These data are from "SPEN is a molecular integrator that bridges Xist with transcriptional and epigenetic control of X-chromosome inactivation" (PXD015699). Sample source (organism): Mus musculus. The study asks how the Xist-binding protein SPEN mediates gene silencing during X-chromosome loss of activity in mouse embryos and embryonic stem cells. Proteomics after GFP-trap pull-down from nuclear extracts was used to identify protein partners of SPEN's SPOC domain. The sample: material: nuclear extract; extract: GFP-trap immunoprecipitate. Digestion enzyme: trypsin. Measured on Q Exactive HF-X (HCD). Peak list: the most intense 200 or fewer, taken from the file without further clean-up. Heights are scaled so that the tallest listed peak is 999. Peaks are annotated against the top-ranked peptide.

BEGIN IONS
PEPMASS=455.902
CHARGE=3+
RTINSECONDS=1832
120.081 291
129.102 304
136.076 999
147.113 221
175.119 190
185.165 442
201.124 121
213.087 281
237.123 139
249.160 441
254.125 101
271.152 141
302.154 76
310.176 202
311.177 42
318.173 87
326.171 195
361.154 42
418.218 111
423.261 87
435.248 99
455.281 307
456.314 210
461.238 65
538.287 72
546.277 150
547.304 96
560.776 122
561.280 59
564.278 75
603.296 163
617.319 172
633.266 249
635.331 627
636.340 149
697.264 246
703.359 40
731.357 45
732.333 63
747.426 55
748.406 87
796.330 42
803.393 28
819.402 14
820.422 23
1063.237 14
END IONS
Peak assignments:
y1 +K: 147.113
y2 +Y: 310.176
y3 +I: 423.261
y4 +D: 538.287
y5 +P: 635.331
y5++: 318.173
y7 +GQ: 820.422
b2 +NR: 271.152
b3 +F: 418.218
b4 +Q: 546.277
b5 +G: 603.296
b5++: 302.154
b6 +Q: 731.357
y1-H2O: 129.102
y7-NH3: 803.393
b2-NH3: 254.125
a6: 703.359
int PD: 213.087
int PDI: 326.171
imm(F): 120.081
imm(Y): 136.076
y2 iso1: 311.177
y5 iso1: 636.340
Peptide candidates: {"NRFQGQPDIYK": 0.99}
Modified residues: none | Calculated monoisotopic mass: 1364.6837 Da | Source protein: Paired amphipathic helix protein Sin3a (Sin3a, Q60520) | Organism: Mus musculus | Neutral mass: 1364.684 Da